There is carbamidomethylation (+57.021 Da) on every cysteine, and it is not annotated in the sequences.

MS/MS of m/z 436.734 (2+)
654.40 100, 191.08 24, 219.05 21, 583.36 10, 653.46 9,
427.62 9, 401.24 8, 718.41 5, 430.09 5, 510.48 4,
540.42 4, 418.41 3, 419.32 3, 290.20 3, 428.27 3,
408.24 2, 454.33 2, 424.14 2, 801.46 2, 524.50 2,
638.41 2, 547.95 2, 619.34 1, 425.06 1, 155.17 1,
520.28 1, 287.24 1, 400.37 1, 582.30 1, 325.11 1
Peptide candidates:
1. AFAEEAVK(+8.01), very strong, 99%
Mods: a heavy SILAC label on K8 | Monoisotopic mass: 871.4531 Da | Explained intensity: 76% | Backbone bonds with an ion: 5 of 7 | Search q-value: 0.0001 | Protein match: Transaldolase (NWMN_1672, A0A0H3K955) | Species: Staphylococcus aureus | Observed mass: 871.453 Da | Order not shown by the fragments: A1-F2, E5-A6
Fragment assignments: y6 = 654.40, a2 = 191.08, b2 = 219.05, y5 = 583.36, parent-H2O++ = 427.62, b7 = 718.41, b3 = 290.20, y4 = 454.33, b6 = 619.34, y1 = 155.17

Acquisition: The origin of the sample is Staphylococcus aureus subsp. aureus str. Newman. Digestion was done with trypsin. Fragmentation used: CID. Low-resolution MS/MS; allow 0.5 m/z on fragment masses.